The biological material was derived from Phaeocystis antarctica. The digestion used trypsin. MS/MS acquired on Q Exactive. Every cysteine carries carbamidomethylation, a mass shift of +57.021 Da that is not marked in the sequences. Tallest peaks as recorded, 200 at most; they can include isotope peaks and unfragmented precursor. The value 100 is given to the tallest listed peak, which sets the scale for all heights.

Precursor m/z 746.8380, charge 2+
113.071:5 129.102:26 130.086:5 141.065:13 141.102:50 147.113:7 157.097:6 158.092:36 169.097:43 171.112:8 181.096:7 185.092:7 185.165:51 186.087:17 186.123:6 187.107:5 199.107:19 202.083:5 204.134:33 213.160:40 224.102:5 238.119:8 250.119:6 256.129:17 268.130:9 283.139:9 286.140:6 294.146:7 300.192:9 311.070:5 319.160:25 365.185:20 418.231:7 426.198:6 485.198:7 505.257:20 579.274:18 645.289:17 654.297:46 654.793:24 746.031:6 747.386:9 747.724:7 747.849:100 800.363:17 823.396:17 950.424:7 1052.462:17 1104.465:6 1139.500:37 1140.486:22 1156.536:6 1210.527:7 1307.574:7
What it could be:
#1 NAPASGGDNGFSVDGK (confidence 99%)
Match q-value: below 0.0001
Observed mass: 1491.661 Da
Stretches of unproven order: N1-A2, G6-D8, N9-F11
Peak labels: 141.102 [internal-AP-28] | 654.297 [y14^2+] | 169.097 [internal-AP] | 1139.500 [y12] | 158.092 [a2] | 204.134 [y2] | 129.102 [y1-18] | 319.160 [y3] | 505.257 [y5] | 256.129 [internal-PAS] | 1052.462 [y11] | 186.087 [b2] | 645.289 [y14-18^2+] | 823.396 [y8] | 283.139 [b3] | 238.119 [internal-PAS-18] | 147.113 [y1] | 1210.527 [y13] | 485.198 [internal-PASGGD] | 1307.574 [y14] | 418.231 [y4] | 186.123 [y2-18] | 130.086 [y1-17] | 187.107 [y2-17] | 202.083 [internal-SGG]